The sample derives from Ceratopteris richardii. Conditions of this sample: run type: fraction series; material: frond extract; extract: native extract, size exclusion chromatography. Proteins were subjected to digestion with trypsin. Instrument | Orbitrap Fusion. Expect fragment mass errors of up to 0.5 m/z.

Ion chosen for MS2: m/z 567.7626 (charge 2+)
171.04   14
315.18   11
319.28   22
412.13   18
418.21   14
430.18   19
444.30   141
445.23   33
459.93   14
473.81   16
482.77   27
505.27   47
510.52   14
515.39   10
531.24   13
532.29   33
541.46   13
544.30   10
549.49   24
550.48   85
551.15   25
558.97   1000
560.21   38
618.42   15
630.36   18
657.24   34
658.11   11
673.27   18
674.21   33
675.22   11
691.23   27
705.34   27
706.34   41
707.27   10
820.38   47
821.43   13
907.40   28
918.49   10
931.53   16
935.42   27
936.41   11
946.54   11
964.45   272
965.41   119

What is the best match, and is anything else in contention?
QADNFDPTAR
Confidence: 99%

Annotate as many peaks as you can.
precursor-H2O++: 558.97
y(4): 444.30
y(7): 820.38
y(6): 706.34
b(6)-NH3: 674.21
y(4) isotope: 445.23
b(6): 691.23
y(8): 935.42
y(7) isotope: 821.43
b(6)-NH3 isotope: 675.22
y(8) isotope: 936.41
y(6) isotope: 707.27